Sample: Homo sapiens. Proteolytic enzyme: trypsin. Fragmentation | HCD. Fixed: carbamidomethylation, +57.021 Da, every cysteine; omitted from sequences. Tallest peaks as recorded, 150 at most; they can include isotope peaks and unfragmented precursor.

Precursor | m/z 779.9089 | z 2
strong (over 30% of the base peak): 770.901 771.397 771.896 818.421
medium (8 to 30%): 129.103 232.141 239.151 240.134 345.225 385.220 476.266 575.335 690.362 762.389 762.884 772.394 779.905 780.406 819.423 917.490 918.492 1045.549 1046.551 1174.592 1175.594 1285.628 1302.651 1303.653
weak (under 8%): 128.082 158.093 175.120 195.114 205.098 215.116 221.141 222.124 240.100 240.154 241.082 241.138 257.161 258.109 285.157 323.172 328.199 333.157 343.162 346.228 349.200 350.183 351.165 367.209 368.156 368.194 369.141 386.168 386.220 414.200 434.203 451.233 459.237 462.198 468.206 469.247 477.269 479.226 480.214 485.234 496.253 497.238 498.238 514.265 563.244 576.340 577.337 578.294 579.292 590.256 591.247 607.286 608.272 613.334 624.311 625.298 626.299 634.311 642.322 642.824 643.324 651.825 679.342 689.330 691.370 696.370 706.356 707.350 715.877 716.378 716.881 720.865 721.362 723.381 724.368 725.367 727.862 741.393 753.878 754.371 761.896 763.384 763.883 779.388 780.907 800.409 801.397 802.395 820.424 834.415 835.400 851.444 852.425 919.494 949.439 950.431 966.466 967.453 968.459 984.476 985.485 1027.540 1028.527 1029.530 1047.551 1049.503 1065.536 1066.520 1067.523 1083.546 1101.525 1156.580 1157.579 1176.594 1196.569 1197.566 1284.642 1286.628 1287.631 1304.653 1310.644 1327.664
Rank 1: QKQEQVQDVMLGR
How sure: high
Modified residues: none | Formula: C64H111N21O22S | Calculated mass: 1557.7933 Da | Mass error: +6.4 ppm | Explained intensity: 86% | Bond coverage: 12 of 12
Labelled peaks:
ion	m/z
precursor-17(2+)	771.40
precursor-18(2+)	770.90
precursor-17(2+) iso1	771.90
y7	818.42
y11	1302.65
b2-18	239.15
precursor(2+)	779.91
y5	575.34
y8	917.49
y10	1174.59
precursor(2+) iso1	780.41
y9	1045.55
y4	476.27
b2-17	240.13
y2	232.14
y11 iso1	1303.65
y6	690.36
precursor-17(2+) iso2	772.39
y10 iso1	1175.59
y3	345.23
b3	385.22
y7 iso1	819.42
y8 iso1	918.49
y11-17	1285.63
y9 iso1	1046.55
y12(2+)	715.88
b3-17	368.19
precursor(2+) iso2	780.91
b6-17	724.37
y5 iso1	576.34
b4-17	497.24
b2	257.16
y9-17	1028.53
y12(2+) iso1	716.38
b8-17	967.45
b5-17	625.30
y11 iso2	1304.65
y11-17 iso1	1286.63
b4-18	496.25
y1	175.12
int(QE)	258.11
y11-18(2+)	642.82
y6 iso1	691.37
b4	514.27
b8-18	966.47
b6-18	723.38
y7-17	801.40
y4 iso1	477.27
y11-18	1284.64
y10 iso2	1176.59
b3-18	367.21
y11-18(2+) iso1	643.32
b5-18	624.31
y10-18	1156.58
b9-17	1066.52
b7-17	852.43
y7 iso2	820.42
b6	741.39
b8	984.48
y9 iso2	1047.55
y9-18	1027.54
y8 iso2	919.49
int(QEQ)	386.17
y9-17 iso1	1029.53
y10-18 iso1	1157.58
y7-18	800.41
b2-17 iso1	241.14
b6-17 iso1	725.37
b2-18 iso1	240.15
b10-17	1197.57
b8-17 iso1	968.46
y12(2+) iso2	716.88
b5	642.32
b11-17	1310.64
y3-17	328.20
b7-18	851.44
y7-17 iso1	802.40
b5-17 iso1	626.30
y11-17 iso2	1287.63
b9-18	1065.54
int(QE-18)	240.10
y2-17	215.12
b3 iso1	386.22
y3 iso1	346.23
int(VQD)	343.16
b4-17 iso1	498.24
y4-17	459.24
b10-18	1196.57
y1-17	158.09
b9	1083.55
b9-17 iso1	1067.52
int(QEQV)	485.23
b8 iso1	985.49
int(QEQ-18)	368.16
y11(2+)	651.83
b11	1327.66